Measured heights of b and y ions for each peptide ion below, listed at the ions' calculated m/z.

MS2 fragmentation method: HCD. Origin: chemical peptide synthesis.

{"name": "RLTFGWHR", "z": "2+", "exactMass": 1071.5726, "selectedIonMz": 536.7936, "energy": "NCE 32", "masses": [175.119, 270.192, 312.178, 449.738, 458.743, 498.257, 555.279, 575.330, 702.347, 761.409, 803.395, 898.468, 916.479], "heights": [1000, 38, 46, 69, 74, 71, 54, 30, 84, 147, 125, 326, 200], "label": ["y1", "b2", "y2", "b7++", "y7++", "y3", "y4", "b5", "y5", "b6", "y6", "b7", "y7"]}

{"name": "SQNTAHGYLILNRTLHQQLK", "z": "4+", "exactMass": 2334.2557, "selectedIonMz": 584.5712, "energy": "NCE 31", "masses": [147.113, 216.098, 260.197, 330.141, 348.657, 388.255, 417.582, 455.277, 492.972, 516.314, 543.272, 569.328, 612.020, 625.870, 635.699, 650.010, 653.373, 669.381, 682.412, 707.396, 730.391, 738.954, 750.082, 785.410, 820.486, 848.996, 859.369, 917.526, 953.044, 972.453], "heights": [97, 421, 41, 12, 14, 23, 12, 23, 17, 18, 20, 120, 238, 222, 133, 17, 36, 178, 222, 1000, 17, 121, 31, 34, 63, 248, 31, 96, 50, 30], "label": ["y1", "b2", "y2", "b3", "b7++", "y3", "y10+++", "y11+++", "y12+++", "y4", "b10++", "y9++", "y15+++", "y10++", "y16+++", "b17+++", "y5", "y17+++", "y11++", "y18+++", "b19+++", "y12++", "y19+++", "b14++", "y13++", "y14++", "b8", "y15++", "y16++", "b9"]}

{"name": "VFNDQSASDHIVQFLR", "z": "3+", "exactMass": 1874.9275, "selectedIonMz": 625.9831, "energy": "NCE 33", "masses": [175.119, 247.144, 288.203, 361.187, 435.271, 456.774, 476.214, 514.288, 557.804, 563.330, 593.322, 636.838, 662.398, 700.868, 758.381, 775.482, 815.403, 888.937, 912.541, 1027.568, 1114.600, 1185.637, 1214.544, 1272.670, 1400.728], "heights": [211, 313, 82, 46, 155, 104, 36, 40, 105, 302, 194, 412, 546, 223, 417, 289, 1000, 335, 286, 139, 251, 183, 14, 247, 19], "label": ["y1", "b2", "y2", "b3", "y3", "y7++", "b4", "y8++", "y9++", "y4", "y10++", "y11++", "y5", "y12++", "y13++", "y6", "y14++", "y15++", "y7", "y8", "y9", "y10", "b11", "y11", "y12"]}

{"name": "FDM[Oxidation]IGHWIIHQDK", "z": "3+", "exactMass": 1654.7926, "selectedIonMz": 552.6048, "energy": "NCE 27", "masses": [147.113, 262.140, 263.103, 264.132, 390.198, 410.138, 452.195, 470.256, 508.737, 527.257, 538.785, 567.296, 623.838, 633.808, 640.341, 697.356, 717.302, 753.425, 754.869, 903.382, 939.505, 1016.466, 1133.585], "heights": [79, 20, 225, 54, 29, 146, 69, 104, 23, 202, 111, 425, 287, 35, 292, 814, 91, 143, 1000, 35, 134, 32, 22], "label": ["y1", "y2", "b2", "y4++", "y3", "b3", "b7++", "y7++", "b8++", "y4", "y8++", "y9++", "y10++", "b10++", "y5", "y11++", "b6", "y6", "y12++", "b7", "y7", "b8", "y9"]}

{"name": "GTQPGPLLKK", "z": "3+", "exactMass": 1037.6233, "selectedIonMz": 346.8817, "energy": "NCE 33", "masses": [147.113, 159.076, 275.208, 299.718, 328.229, 376.755, 388.292, 501.376, 598.429, 655.450], "heights": [1000, 122, 325, 147, 99, 165, 257, 196, 144, 379], "label": ["y1", "b2", "y2", "y5++", "y6++", "y7++", "y3", "y4", "y5", "y6"]}